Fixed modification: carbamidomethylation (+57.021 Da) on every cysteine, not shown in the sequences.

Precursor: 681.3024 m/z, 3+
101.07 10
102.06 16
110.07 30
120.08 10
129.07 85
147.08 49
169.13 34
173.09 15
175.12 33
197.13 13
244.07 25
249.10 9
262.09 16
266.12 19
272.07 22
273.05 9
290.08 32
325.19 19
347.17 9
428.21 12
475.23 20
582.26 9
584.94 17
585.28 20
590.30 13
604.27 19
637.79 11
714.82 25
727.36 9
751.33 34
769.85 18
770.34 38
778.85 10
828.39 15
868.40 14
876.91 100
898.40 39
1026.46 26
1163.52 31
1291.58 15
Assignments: 175.12 = y1 +R | 347.17 = y3 +GD | 475.23 = y4 +Q | 604.27 = y5 +E | 898.40 = y7 +FF | 1026.46 = y8 +Q | 1163.52 = y9 +H | 582.26 = y9++ | 714.82 = y11++ +HQ | 778.85 = y12++ +Q | 828.39 = y13++ +V | 876.91 = y14++ +P | 584.94 = y14+++ | 290.08 = b2 +EC | 637.79 = y10-NH3++ | 769.85 = y12-H2O++ | 770.34 = y12-NH3++ | 868.40 = y14-NH3++ | 272.07 = b2-H2O | 102.06 = a1 | 262.09 = a2 | 169.13 = int(PV-CO) | 197.13 = int(PV) | 266.12 = int(QH) | 325.19 = int(PVQ) | 590.30 = int(PVQHQ) | 727.36 = int(PVQHQH) | 101.07 = imm Q | 110.07 = imm H | 120.08 = imm F | 585.28 = y14+++ iso1
Peptide: ECPVQHQHQFFEQGDR, probability 0.99
Modifications: only the fixed ones | Formula: C87H124N28O28S | Mass error: -0.3 ppm | Matched intensity: 74% | Cleavages seen: 11 of 15 | Observed mass: 2040.885 Da | Residues the ladder does not order: E1-C2, H6-Q7, G14-D15

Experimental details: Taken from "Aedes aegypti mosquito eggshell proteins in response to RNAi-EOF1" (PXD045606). Sample: Aedes aegypti aegypti. Experimental condition: material: eggshell from mature ovarian follicles; extract: 6 M guanidine hydrochloride extraction, gel band; time: 4 days after blood meal. The protease here was trypsin. These spectra were measured on Q Exactive Plus.